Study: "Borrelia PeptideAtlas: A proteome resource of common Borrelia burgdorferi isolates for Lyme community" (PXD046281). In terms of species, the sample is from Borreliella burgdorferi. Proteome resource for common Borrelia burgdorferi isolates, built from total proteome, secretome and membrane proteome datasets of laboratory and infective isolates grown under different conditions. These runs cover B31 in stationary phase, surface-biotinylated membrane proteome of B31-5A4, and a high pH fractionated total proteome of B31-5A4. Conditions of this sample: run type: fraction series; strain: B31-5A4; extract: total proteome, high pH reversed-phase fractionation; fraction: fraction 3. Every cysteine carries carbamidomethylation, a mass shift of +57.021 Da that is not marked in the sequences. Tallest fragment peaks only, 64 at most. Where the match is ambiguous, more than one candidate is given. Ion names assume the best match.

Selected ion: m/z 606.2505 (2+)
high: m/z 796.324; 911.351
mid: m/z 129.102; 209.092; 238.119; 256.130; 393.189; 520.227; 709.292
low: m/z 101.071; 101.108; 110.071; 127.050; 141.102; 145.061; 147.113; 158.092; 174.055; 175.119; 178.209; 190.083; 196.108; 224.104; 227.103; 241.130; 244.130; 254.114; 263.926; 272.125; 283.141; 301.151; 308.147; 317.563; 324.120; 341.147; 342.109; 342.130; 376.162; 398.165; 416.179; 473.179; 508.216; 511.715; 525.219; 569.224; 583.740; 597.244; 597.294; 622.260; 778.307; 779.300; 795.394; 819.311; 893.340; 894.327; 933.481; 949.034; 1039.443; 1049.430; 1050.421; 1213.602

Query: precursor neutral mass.
A neutral mass of 1210.486 Da follows from (m/z − 1.00728) × 2.

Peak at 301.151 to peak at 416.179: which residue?
The difference is 115.028, which corresponds to asparagine (N) with deamidation, residue mass 115.027.

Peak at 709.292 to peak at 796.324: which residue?
For a gap of 87.032, the match is serine (S), with residue mass 87.032.

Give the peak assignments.
244.130 = y2; 301.151 = y3; 416.179 = y4; 709.292 = b5; 796.324 = b6; 911.351 = b7; 227.103 = y2-NH3; 283.141 = y3-H2O; 398.165 = y4-H2O; 778.307 = b6-H2O; 779.300 = b6-NH3; 893.340 = b7-H2O; 894.327 = b7-NH3; 597.244 = p-H2O++; 101.071 = immonium Q; 101.108 = immonium K

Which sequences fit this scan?
(ac)-M(ox)FKEN(deam)SN(deam)GQP [almost certain]

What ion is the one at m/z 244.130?
Assignment for m/z 244.130: y2, i.e. the last 2 residues (QP), charge 1+.